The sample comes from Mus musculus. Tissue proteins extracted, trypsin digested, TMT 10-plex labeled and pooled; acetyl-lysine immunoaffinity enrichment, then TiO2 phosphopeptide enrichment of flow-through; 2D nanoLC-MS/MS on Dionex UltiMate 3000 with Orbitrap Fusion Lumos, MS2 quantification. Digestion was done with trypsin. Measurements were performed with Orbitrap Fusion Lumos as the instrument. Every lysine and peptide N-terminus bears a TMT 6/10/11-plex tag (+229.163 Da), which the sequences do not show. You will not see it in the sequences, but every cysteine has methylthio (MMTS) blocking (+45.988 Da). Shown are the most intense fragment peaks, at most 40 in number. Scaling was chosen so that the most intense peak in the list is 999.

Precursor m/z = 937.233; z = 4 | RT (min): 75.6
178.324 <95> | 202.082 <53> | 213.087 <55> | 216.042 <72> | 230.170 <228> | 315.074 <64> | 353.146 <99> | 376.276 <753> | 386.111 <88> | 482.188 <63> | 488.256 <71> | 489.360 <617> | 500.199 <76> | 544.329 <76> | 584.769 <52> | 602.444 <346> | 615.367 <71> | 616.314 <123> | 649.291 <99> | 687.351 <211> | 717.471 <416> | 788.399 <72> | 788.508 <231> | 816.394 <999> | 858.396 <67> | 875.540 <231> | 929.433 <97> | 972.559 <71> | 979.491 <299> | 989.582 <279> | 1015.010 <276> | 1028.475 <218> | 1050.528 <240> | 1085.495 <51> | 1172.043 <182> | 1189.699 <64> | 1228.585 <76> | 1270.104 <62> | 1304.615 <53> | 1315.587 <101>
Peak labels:
ion	m/z
y1 +K	376.28
y2 +L	489.36
y3 +L	602.44
y4 +D	717.47
y5 +A	788.51
y6 +S	875.54
y7 +N	989.58
y9 +SL	1189.70
b2 +EE	488.26
b3 +Q	616.31
b4 +A	687.35
b5 +E	816.39
b7 +PD	1028.48
b8 +G	1085.50
b10 +TE	1315.59
b14++	979.49
b15++ +A	1015.01
b16++ +A	1050.53
b17++ +Y[+79.9663]	1172.04
b18++ +L	1228.59
y7-NH3	972.56
b19-H2O++	1270.10
a5	788.40
int. NS	202.08
int. PD	213.09
int. AY[+79.9663]	315.07
int. AAY[+79.9663]	386.11
int. PDGTE	500.20
int. ADK	544.33
int. ADKA	615.37
imm Y(ph)	216.04
intact tag	230.17
Possible sequences: {"EEQAEPDGTEVADKAAY[+79.9663]LTSLNSADLLK": "90%", "EEQAEPDGTEVADKAAYLT[+79.9663]SLNSADLLK": "5%"}
Positional isomers that this scan does not fully resolve.
Monoisotopic mass: 3744.8955 Da
Share of listed intensity explained: 92%
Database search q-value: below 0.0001
Protein match: Myosin-4 (Myh4, Q5SX39)
Position in protein: 373-400
Protein's organism: Mus musculus
Residues whose order the peaks leave open: E1-E2, P6-D7, T9-E10, V11-K14, S20-L21